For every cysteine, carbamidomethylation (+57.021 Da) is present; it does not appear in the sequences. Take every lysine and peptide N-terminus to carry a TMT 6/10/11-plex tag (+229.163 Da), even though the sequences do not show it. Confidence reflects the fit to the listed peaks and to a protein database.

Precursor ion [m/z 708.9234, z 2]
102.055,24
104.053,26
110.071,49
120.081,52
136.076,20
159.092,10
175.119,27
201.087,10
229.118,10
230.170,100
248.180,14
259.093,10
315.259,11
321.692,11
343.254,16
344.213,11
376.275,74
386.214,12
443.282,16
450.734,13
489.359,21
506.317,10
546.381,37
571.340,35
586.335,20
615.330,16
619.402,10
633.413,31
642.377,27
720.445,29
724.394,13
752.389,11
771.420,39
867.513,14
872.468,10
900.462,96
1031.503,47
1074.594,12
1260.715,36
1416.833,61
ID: LYLLAAPAAER
Certainty: 0.90
Not ruled out: none
Monoisotopic mass: 1415.8339 Da | Error: -1.2 ppm | Explained intensity: 27% | Cleavages seen: 4 of 10 | Protein match: Docking protein 2 (DOK2, O60496) | Position in protein: 92-102 | Taxon: Homo sapiens | Neutral mass: 1415.832 Da | Order taken from the database: L4-E10
Peak identities: 175.119 y1, 1074.594 y10, 343.254 b1, 506.317 b2, 619.402 b3, 315.259 a1, 1416.833 parent, 102.055 imm(E), 136.076 imm(Y), 230.170 cleaved tag

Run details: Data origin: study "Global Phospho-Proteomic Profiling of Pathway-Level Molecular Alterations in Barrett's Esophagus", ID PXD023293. Material from Homo sapiens was analysed. Sample details: material: esophageal biopsy; multiplexed: Barrett's esophagus, paired adjacent normal and non-Barrett's control biopsies. The enzyme used for digestion was trypsin. Acquired on Q Exactive HF-X. Charge deconvolution was applied to those fragments whose charge was readable.